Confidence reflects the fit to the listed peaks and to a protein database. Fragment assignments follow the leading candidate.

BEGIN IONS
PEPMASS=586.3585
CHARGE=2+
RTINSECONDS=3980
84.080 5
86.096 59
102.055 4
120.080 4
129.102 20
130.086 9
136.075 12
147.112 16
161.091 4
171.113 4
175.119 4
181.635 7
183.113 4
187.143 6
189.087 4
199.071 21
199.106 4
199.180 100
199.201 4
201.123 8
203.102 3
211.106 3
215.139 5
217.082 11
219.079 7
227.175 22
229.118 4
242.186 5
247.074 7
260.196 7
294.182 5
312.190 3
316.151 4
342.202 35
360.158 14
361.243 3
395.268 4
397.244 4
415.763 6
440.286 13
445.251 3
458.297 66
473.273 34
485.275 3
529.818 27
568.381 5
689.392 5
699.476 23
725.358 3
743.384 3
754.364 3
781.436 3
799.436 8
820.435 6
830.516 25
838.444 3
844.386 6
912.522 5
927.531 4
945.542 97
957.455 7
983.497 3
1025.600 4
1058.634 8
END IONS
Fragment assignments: y1 +K 147.11, y2 +I 260.20, y3 +T 361.24, y4 +P 458.30, y6 +LK 699.48, y7 +M 830.52, y7^2 415.76, y8 +D 945.54, y8^2 473.27, y9 +I 1058.63, y9^2 529.82, b2 +LI 227.18, b3 +D 342.20, b8 912.52, b9 +I 1025.60, y1-H2O 129.10, y1-NH3 130.09, y2-H2O 242.19, y4-H2O 440.29, y5-H2O 568.38, y8-H2O 927.53, a2 199.18, int. PT-CO 171.11, int. TI-CO 187.14, int. PT 199.11, int. ID-CO 201.12, int. TI 215.14, int. DM-CO 219.08, int. ID 229.12, int. DM 247.07, int. PTI-H2O 294.18, int. PTI 312.19, int. IDM 360.16, Imm-K-NH3 84.08, Imm-L/I 86.10
Proposed peptides:
- LIDMLKPTIK: near certain
Modifications: none
Chemical formula: C54H98N12O14S
Monoisotopic mass: 1170.7046 Da
Intensity explained: 81%
Bonds covered: 8 of 9
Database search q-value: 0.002
Neutral mass: 1170.702 Da

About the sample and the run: Sample source (organism): Arabidopsis thaliana. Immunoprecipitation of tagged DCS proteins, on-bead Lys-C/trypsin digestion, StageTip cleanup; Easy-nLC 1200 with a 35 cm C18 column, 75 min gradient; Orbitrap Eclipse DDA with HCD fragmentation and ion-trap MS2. Experimental condition: genotype: DCS2 overexpression (YFP tag); treatment: immunoprecipitation bait DCS2 (YFP tag). Protease: trypsin. Fragmentation = HCD.